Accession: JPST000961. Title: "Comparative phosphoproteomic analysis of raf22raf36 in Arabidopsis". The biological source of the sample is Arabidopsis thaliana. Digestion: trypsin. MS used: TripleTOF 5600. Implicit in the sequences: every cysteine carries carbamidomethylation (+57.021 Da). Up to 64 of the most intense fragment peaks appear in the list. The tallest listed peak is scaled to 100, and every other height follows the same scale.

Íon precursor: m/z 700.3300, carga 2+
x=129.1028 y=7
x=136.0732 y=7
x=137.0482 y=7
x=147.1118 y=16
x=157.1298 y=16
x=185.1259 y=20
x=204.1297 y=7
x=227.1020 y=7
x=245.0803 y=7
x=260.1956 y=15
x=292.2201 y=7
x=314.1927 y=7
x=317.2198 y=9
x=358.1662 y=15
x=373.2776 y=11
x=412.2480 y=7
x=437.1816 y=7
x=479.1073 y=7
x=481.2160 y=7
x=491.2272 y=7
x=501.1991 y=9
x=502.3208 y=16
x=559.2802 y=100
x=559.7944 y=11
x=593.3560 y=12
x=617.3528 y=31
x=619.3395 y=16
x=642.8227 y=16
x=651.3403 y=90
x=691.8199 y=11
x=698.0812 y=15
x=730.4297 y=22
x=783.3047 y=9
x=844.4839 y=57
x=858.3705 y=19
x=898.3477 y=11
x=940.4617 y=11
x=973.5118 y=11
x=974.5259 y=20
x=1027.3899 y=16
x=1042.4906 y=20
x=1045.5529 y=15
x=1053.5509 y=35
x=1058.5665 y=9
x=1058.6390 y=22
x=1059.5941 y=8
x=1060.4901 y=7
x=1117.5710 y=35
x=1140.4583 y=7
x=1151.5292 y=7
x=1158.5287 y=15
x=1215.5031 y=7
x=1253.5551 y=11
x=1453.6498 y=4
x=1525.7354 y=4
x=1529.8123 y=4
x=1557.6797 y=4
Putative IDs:
- ALGS[+79.9663]M[+15.9949]NLDELLK (very strong, 99%)
Modifications: phosphorylation on S4 and oxidation on M5 | Formula: C56H99N14O23PS | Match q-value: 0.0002 | Measured neutral mass: 1398.645 Da
Fragment annotation:
x=129.1028 y=7 [y1-H2O]
x=136.0732 y=7 [unknown]
x=137.0482 y=7 [unknown]
x=147.1118 y=16 [y1]
x=157.1298 y=16 [a2]
x=185.1259 y=20 [b2]
x=204.1297 y=7 [unknown]
x=227.1020 y=7 [unknown]
x=245.0803 y=7 [unknown]
x=260.1956 y=15 [y2]
x=292.2201 y=7 [unknown]
x=314.1927 y=7 [unknown]
x=317.2198 y=9 [unknown]
x=358.1662 y=15 [unknown]
x=373.2776 y=11 [y3]
x=412.2480 y=7 [unknown]
x=437.1816 y=7 [unknown]
x=479.1073 y=7 [unknown]
x=481.2160 y=7 [unknown]
x=491.2272 y=7 [unknown]
x=501.1991 y=9 [unknown]
x=502.3208 y=16 [y4]
x=559.2802 y=100 [y10-H3PO4^2+]
x=559.7944 y=11 [unknown]
x=593.3560 y=12 [unknown]
x=617.3528 y=31 [y5]
x=619.3395 y=16 [unknown]
x=642.8227 y=16 [unknown]
x=651.3403 y=90 [precursor-H3PO4^2+]
x=691.8199 y=11 [precursor-NH3^2+]
x=698.0812 y=15 [unknown]
x=730.4297 y=22 [y6]
x=783.3047 y=9 [b7]
x=844.4839 y=57 [y7]
x=858.3705 y=19 [unknown]
x=898.3477 y=11 [b8]
x=940.4617 y=11 [unknown]
x=973.5118 y=11 [y8-H2O]
x=974.5259 y=20 [unknown]
x=1027.3899 y=16 [b9]
x=1042.4906 y=20 [b10-H3PO4]
x=1045.5529 y=15 [unknown]
x=1053.5509 y=35 [unknown]
x=1058.5665 y=9 [unknown]
x=1058.6390 y=22 [unknown]
x=1059.5941 y=8 [unknown]
x=1060.4901 y=7 [unknown]
x=1117.5710 y=35 [y10-H3PO4]
x=1140.4583 y=7 [b10]
x=1151.5292 y=7 [y10-CH4SO]
x=1158.5287 y=15 [y9]
x=1215.5031 y=7 [y10]
x=1253.5551 y=11 [b11]
x=1453.6498 y=4 [unknown]
x=1525.7354 y=4 [unknown]
x=1529.8123 y=4 [unknown]
x=1557.6797 y=4 [unknown]